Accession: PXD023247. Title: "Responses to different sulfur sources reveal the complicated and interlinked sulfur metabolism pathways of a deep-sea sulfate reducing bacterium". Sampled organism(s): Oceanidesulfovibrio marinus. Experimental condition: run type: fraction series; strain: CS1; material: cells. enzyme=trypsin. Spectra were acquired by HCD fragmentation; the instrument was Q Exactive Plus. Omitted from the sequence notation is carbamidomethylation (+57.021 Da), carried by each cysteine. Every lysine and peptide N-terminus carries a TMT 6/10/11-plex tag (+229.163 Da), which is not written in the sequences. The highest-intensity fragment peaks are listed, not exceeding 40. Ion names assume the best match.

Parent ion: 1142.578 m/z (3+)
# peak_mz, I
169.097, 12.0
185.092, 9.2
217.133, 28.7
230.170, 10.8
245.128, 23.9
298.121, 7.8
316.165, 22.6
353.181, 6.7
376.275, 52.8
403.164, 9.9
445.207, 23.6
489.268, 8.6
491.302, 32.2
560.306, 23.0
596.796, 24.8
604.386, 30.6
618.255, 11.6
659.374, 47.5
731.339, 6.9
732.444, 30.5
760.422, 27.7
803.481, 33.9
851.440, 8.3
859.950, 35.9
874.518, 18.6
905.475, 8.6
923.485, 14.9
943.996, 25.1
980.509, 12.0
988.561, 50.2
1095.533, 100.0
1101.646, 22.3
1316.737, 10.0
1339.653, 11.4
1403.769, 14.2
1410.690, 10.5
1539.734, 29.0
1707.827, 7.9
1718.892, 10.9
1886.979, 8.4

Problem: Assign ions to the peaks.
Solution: 376.28 = y_1 +K, 491.30 = y_2 +D, 604.39 = y_3 +L, 732.44 = y_4 +Q, 803.48 = y_5 +A, 874.52 = y_6 +A, 988.56 = y_7 +N, 1101.65 = y_8 +I, 1316.74 = y_10 +SQ, 1403.77 = y_11 +S, 1718.89 = y_14 +PSM, 859.95 = y_14++, 1886.98 = y_16 +PA, 944.00 = y_16++, 489.27 = b_3 +GMA, 560.31 = b_4 +A, 659.37 = b_5 +V, 760.42 = b_6 +T, 923.49 = b_7 +Y, 980.51 = b_8 +G, 1095.53 = b_9 +D, 1339.65 = b_11 +PF, 1410.69 = b_12 +A, 1539.73 = b_13 +E, 1707.83 = b_15 +PA, 851.44 = y_14-NH3++, 905.48 = b_7-H2O, 169.10 = int. PA, 185.09 = int. PS, 217.13 = int. PF-CO, 245.13 = int. PF, 316.17 = int. PFA, 353.18 = int. PAPS, 403.16 = int. PSMS, 445.21 = int. PFAE, 618.26 = int. PSMSSQ, 230.17 = whole tag

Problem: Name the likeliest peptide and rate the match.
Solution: {"GMAAVTYGDPFAEPAPSMSSQINAAQLDK": "99%"}

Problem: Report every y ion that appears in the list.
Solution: y1, y2, y3, y4, y5, y6, y7, y8, y10, y11, y14 and y16.

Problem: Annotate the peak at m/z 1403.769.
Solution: m/z 1403.769: y_11, the last 11 residues (SSQINAAQLDK), charge 1+.

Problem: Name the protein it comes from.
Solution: Aldehyde dehydrogenase (aldA, A0ABX6NFV9), residues 305 to 333; it is shared, with other genes numbering 1.